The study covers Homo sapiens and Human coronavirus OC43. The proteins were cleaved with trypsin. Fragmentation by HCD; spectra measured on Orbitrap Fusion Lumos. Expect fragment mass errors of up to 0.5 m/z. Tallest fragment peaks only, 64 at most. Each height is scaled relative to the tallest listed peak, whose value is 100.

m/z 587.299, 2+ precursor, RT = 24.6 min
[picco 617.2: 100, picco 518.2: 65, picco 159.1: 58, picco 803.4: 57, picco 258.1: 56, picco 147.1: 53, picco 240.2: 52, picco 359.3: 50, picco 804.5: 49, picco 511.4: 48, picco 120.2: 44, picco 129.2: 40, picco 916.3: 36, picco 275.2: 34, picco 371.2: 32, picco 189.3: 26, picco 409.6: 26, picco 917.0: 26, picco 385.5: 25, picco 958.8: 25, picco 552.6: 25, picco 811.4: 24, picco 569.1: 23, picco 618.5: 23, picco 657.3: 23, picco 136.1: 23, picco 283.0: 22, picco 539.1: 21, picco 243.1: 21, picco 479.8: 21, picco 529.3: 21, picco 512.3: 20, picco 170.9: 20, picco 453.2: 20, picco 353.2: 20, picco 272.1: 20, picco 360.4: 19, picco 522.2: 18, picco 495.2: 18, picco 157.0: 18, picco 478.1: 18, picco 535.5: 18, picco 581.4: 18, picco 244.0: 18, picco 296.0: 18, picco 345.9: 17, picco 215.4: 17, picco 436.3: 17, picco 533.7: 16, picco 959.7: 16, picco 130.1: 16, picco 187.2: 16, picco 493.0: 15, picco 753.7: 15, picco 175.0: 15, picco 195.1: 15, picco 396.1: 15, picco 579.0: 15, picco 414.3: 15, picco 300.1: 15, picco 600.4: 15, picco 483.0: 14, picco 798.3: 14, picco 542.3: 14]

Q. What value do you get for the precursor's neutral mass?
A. Evaluating 2 × (m/z − 1.00728) gives 1172.583 Da.

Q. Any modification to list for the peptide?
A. Nope.

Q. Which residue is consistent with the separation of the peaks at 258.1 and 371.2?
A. A residue mass of 113.1, that of leucine or isoleucine (L/I), matches the observed gap of 113.1.

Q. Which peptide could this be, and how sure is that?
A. {"EQLWVDQQK": "high, 99%"}

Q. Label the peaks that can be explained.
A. 617.2 -> y5, 518.2 -> y4, 159.1 -> Imm-W, 803.4 -> y6, 258.1 -> b2, 147.1 -> y1, 240.2 -> b2-18, 129.2 -> y1-18, 916.3 -> y7, 275.2 -> y2, 371.2 -> b3, 353.2 -> b3-18

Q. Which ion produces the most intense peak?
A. m/z 617.2 is due to y5, that is, the last 5 residues (VDQQK), charge 1+.

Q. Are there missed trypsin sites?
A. Zero.

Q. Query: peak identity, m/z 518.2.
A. At m/z 518.2 the ion is y4, which denotes the last 4 residues (DQQK), charge 1+.

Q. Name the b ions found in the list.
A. b2 and b3.